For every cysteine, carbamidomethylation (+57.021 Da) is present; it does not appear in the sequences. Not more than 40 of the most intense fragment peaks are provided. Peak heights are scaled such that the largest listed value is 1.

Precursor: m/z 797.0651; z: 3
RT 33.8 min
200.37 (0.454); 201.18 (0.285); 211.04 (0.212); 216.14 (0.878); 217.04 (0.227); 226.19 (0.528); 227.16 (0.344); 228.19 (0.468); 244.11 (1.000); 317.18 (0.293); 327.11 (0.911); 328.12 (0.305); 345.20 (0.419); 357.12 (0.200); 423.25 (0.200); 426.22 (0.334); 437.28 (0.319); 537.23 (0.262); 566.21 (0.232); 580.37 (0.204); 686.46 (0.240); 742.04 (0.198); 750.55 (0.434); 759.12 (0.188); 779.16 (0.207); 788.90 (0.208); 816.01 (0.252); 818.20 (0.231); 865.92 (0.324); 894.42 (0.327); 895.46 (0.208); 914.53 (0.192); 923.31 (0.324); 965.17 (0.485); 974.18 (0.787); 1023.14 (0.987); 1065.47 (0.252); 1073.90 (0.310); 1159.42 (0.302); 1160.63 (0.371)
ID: NETVTNTIQQTHQNTLEYVR [90%]
Chemical formula: C100H161N31O37 | Mass error: +2.7 ppm | Intensity explained: 51% | From protein: Trifunctional nucleotide phosphoesterase protein YfkN (yfkN, O34313) | Organism: Bacillus subtilis | Observed mass: 2388.173 Da | Stretches of unproven order: N1-E2, V4-T5, T7-T11, H12-Q13, N14-L16, Y18-R20
Peak assignments: y3 at 437.28, y4 at 566.21, y7 at 894.42, y9 at 1159.42, y9(2+) at 580.37, y14(2+) at 865.92, y15(2+) at 923.31, y17(2+) at 1023.14, y18(2+) at 1073.90, b2 at 244.11, b3 at 345.20, b3-H2O at 327.11, b4-H2O at 426.22, a2 at 216.14, a3 at 317.18, y12(2+) or y19(3+) at 759.12, y7 isotope at 895.46

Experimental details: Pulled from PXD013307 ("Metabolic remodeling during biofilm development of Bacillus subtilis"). The sample was obtained from Bacillus subtilis subsp. subtilis NCIB 3610 = ATCC 6051 = DSM 10. The sample: strain: NCIB 3610; material: pellicle biofilm cells; time: 32 h. Protease: trypsin. Peptides were fragmented with HCD. Low-resolution MS/MS; allow 0.5 m/z on fragment masses.